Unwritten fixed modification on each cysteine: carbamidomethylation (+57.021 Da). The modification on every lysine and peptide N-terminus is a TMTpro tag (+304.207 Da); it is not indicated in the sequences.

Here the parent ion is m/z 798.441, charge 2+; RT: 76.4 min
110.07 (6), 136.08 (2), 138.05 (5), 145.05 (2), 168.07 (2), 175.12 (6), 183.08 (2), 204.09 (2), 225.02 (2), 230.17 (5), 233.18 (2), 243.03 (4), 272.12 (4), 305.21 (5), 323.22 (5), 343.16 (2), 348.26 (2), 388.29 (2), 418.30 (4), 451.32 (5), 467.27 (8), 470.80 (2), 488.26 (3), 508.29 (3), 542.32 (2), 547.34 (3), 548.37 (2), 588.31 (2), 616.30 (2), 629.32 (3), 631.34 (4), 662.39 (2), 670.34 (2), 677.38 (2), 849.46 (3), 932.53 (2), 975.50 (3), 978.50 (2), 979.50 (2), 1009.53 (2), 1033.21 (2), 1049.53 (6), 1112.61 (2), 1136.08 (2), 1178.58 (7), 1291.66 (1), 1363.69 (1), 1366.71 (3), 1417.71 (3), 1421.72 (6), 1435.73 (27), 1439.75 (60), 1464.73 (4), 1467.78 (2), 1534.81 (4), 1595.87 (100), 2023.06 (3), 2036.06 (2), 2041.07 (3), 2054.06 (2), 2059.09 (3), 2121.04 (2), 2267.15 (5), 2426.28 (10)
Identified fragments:
mz,ion
136.08,imm. Y
175.12,y1
305.21,intact tag
418.30,b1
508.29,y4
547.34,b2
849.46,y7
975.50,b6
978.50,y8
1049.53,y9
1178.58,y10
1595.87,parent
ID: LEAENNLAVYR (good)
Modified residues: only the fixed ones
Calculated monoisotopic mass: 1594.8640 Da
Backbone bonds with an ion: 7 of 10
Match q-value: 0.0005
Protein's organism: Rattus norvegicus
Residues the ladder does not order: A8-Y10

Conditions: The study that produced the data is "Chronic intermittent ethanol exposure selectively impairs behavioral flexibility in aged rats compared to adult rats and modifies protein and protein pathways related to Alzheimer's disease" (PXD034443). The sample was sourced from Rattus norvegicus. The digestion used trypsin. Tandem mass spectra were obtained on Q Exactive HF.